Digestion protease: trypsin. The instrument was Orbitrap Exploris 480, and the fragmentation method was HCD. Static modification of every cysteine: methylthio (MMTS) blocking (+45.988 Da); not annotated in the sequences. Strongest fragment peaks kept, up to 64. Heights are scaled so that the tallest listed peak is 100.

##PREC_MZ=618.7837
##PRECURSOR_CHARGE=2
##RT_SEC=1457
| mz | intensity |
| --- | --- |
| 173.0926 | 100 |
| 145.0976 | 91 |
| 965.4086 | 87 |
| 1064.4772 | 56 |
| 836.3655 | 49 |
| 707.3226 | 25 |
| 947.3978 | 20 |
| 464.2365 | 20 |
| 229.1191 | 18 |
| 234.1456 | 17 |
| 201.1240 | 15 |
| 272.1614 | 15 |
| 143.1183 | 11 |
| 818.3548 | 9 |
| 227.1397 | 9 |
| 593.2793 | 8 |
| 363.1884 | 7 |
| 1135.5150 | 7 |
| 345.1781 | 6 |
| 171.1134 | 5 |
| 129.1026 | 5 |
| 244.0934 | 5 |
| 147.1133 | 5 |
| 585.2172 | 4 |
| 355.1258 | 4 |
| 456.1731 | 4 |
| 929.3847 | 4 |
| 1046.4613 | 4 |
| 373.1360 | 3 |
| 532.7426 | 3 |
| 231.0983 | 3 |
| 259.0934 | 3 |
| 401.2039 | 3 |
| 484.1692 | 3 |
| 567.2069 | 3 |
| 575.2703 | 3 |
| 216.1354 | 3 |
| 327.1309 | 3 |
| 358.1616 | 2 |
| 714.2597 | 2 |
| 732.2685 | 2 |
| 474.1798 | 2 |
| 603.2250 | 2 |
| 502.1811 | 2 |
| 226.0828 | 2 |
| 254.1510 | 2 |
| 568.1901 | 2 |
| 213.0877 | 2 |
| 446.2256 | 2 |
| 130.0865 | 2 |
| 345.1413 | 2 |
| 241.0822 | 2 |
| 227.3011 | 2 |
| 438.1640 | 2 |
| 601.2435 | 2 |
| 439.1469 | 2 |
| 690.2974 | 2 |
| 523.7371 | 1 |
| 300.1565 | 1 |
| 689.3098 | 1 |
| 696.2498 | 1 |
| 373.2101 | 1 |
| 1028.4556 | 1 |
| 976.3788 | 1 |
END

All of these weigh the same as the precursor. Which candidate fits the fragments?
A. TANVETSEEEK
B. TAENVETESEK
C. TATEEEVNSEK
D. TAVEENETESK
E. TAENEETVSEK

Answer: D

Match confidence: almost certain, 99%
Labelled peaks: 147.1133 (y1+) | 234.1456 (y2+) | 363.1884 (y3+) | 464.2365 (y4+) | 593.2793 (y5+) | 707.3226 (y6+) | 836.3655 (y7+) | 965.4086 (y8+) | 1064.4772 (y9+) | 532.7426 (y9++) | 1135.5150 (y10+) | 173.0926 (b2+) | 272.1614 (b3+) | 401.2039 (b4+) | 129.1026 (y1-H2O+) | 130.0865 (y1-NH3+) | 216.1354 (y2-H2O+) | 345.1781 (y3-H2O+) | 446.2256 (y4-H2O+) | 575.2703 (y5-H2O+) | 689.3098 (y6-H2O+) | 690.2974 (y6-NH3+) | 818.3548 (y7-H2O+) | 947.3978 (y8-H2O+) | 1046.4613 (y9-H2O+) | 523.7371 (y9-H2O++) | 254.1510 (b3-H2O+) | 145.0976 (a2+) | 373.2101 (a4+) | 143.1183 (int(AV-CO)) | 171.1134 (int(AV)) | 201.1240 (int(VE-CO)) | 213.0877 (int(ET-H2O)) | 226.0828 (int(EN-H2O)) | 229.1191 (int(VE)) | 231.0983 (int(ET)) | 241.0822 (int(EE-H2O)) | 244.0934 (int(EN)) | 259.0934 (int(EE)) | 300.1565 (int(AVE)) | 327.1309 (int(NET-H2O)) | 345.1413 (int(NET)) | 355.1258 (int(EEN-H2O)) | 358.1616 (int(VEE)) | 373.1360 (int(EEN)) | 502.1811 (int(EENE))